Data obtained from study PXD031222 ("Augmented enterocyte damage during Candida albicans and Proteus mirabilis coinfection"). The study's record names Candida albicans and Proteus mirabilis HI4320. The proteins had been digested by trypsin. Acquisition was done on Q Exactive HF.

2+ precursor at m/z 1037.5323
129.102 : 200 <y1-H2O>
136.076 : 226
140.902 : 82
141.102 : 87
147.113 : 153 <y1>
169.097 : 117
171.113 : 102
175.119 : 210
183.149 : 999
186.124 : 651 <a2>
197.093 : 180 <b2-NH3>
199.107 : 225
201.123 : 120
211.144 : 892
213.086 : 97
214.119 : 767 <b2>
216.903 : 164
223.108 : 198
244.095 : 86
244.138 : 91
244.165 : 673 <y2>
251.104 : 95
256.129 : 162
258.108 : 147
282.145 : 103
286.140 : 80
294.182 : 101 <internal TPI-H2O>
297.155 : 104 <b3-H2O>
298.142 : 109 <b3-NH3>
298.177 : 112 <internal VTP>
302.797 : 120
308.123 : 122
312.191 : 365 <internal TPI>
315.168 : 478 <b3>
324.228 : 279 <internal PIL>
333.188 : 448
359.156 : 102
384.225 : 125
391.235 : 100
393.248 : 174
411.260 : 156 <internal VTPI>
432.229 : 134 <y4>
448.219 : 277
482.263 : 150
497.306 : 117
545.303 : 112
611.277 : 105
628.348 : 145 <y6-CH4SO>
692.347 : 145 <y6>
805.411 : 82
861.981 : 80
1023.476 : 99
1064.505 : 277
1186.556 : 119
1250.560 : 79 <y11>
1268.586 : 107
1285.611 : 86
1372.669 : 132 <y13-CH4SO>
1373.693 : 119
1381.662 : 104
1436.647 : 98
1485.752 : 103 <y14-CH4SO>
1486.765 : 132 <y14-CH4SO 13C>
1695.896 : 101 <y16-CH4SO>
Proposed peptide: NVTPILSVNDSELM(+15.99)IGMPK
Confidence in the match: strong
Calculated monoisotopic mass: 2073.0486 Da | Intensity explained: 42% | Bond coverage: 7 of 18 | Protein's organism: Proteus mirabilis | Neutral mass: 2073.050 Da